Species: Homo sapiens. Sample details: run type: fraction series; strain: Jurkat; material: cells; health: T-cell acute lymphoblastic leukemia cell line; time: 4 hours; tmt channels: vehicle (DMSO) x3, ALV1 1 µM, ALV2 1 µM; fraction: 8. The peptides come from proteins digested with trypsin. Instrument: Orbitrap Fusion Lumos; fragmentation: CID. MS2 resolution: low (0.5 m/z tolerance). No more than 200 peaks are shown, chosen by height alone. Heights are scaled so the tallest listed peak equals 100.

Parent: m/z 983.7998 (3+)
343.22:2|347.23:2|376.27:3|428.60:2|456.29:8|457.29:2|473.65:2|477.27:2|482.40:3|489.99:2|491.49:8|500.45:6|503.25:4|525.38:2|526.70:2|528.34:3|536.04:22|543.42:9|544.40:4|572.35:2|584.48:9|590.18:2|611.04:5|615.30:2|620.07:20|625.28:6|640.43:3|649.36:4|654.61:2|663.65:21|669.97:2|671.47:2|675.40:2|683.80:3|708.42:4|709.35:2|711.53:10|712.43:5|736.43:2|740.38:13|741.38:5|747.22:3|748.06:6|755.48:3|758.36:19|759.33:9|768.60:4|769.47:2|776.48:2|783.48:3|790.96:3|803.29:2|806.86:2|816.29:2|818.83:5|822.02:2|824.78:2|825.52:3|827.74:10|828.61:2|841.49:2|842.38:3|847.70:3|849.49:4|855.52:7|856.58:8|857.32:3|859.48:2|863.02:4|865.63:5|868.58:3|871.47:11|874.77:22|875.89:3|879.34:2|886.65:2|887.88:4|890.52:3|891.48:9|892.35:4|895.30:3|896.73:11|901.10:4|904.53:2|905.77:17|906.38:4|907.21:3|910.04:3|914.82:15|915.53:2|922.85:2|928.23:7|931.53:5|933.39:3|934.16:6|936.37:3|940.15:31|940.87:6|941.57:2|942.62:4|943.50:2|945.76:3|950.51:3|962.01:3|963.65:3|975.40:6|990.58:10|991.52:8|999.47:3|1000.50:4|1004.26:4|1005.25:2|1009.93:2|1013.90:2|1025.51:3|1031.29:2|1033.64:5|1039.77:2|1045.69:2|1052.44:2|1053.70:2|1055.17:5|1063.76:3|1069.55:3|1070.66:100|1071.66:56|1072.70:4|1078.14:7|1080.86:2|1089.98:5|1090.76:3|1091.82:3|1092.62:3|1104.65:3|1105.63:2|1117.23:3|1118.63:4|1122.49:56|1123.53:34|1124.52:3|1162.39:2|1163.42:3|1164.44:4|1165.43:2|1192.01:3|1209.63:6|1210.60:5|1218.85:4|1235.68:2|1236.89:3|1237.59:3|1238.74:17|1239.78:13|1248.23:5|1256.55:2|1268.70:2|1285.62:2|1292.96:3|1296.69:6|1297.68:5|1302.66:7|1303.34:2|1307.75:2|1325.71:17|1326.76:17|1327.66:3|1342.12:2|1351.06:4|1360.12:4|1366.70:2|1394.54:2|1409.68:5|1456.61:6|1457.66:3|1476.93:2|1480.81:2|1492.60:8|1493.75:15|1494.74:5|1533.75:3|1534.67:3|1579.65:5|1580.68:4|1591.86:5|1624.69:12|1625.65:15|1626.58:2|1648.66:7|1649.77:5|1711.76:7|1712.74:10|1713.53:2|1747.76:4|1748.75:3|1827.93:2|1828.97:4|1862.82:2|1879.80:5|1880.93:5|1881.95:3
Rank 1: (+229.16)-LLSPAGSSGAPASPAC(+57.02)SSPPSSEFMDVN [99%]
Mods: a TMT 6/10/11-plex tag on the N-terminus and carbamidomethylation on C16
Formula: C122[13C]4H198N31[15N]O45S2
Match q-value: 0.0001
Organism: Homo sapiens
Measured neutral mass: 2948.378 Da
Annotation:
343.22 → b1
347.23 → y3
456.29 → b2
457.29 → b2 M+1
525.38 → b3-H2O
536.04 → b10^2
543.42 → b3
584.48 → b11^2
620.07 → b12^2
625.28 → y5
640.43 → b4
663.65 → b13^2
711.53 → b5
712.43 → b5 M+1
768.60 → b6
769.47 → b6 M+1
827.74 → b16^2
855.52 → b7
905.77 → b18-H2O^2
914.82 → b18^2
942.62 → b8
943.50 → b8 M+1
1025.51 → y9
1070.66 → b10
1071.66 → b10 M+1
1122.49 → y10
1123.53 → y10 M+1
1209.63 → y11
1210.60 → y11 M+1
1238.74 → b12
1239.78 → b12 M+1
1307.75 → b13-H2O
1325.71 → b13
1326.76 → b13 M+1
1456.61 → y13
1457.66 → y13 M+1
1493.75 → b15
1494.74 → b15 M+1
1624.69 → y15
1711.76 → y16
1827.93 → b18
1879.80 → y18
1880.93 → y18 M+1